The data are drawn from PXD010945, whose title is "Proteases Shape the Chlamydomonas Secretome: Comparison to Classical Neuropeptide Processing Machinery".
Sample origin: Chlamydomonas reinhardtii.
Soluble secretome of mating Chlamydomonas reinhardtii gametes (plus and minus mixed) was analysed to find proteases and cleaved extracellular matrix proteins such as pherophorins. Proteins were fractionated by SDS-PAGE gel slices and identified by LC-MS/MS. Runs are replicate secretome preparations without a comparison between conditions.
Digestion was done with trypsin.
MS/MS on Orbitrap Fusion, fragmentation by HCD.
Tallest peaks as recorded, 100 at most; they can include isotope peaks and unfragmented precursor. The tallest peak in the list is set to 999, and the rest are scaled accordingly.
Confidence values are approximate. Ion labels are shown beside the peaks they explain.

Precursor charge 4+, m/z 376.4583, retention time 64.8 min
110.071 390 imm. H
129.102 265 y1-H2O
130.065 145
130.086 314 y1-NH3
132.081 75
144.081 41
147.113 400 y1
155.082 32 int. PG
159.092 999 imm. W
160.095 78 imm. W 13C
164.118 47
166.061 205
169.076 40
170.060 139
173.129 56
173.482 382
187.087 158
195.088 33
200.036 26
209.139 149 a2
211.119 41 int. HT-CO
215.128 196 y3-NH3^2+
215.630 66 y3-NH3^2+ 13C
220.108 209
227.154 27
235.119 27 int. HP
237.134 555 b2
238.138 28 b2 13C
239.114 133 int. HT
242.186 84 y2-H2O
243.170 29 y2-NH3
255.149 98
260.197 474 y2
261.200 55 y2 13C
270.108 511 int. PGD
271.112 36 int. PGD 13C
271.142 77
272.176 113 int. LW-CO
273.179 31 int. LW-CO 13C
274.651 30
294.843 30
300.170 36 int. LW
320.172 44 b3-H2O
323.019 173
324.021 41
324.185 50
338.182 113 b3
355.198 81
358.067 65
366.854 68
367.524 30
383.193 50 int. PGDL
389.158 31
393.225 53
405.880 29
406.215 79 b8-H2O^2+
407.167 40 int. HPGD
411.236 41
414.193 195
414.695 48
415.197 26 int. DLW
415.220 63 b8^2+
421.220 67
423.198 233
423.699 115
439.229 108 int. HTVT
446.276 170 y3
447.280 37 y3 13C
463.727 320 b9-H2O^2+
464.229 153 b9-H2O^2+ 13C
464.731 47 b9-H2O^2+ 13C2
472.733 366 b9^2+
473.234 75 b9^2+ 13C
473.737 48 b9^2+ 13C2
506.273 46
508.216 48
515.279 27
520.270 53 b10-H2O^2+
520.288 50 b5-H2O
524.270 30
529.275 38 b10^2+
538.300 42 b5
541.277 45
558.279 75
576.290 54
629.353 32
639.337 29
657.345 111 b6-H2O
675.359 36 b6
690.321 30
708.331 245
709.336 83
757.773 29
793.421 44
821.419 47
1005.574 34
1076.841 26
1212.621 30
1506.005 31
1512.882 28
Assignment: VHTVTHPGDLWLK
Match confidence: 99%
PTMs: none | Calculated monoisotopic mass: 1501.8041 Da | Cleavages seen: 9 of 12 | Precursor neutral mass: 1501.804 Da